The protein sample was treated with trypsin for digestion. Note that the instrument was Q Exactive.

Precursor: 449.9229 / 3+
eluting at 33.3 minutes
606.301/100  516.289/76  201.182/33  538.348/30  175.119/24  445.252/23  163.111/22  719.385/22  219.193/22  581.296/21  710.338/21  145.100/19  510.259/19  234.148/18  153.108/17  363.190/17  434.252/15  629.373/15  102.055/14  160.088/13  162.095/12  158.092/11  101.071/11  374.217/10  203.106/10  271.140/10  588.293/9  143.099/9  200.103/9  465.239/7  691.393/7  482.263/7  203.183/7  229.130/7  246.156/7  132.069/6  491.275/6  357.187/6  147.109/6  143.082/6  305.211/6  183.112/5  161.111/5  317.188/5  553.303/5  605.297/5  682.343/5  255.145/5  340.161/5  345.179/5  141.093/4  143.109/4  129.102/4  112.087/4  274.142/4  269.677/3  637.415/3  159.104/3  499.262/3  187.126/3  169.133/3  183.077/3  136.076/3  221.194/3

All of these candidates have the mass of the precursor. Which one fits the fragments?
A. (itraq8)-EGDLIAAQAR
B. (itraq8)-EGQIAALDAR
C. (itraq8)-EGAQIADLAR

A

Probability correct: 99%
Annotation:
175.119,y1
246.156,y2
374.217,y3
445.252,y4
516.289,y5
629.373,y6
434.252,b1
491.275,b2
606.301,b3
719.385,b4
158.092,y1-NH3
229.130,y2-NH3
357.187,y3-NH3
499.262,y5-NH3
588.293,b3-H2O
691.393,a4
143.082,internal-AA
200.103,internal-AQ
271.140,internal-AAQ
101.071,imm(Q)
102.055,imm(E)
112.087,imm(R-NH3)
305.211,whole tag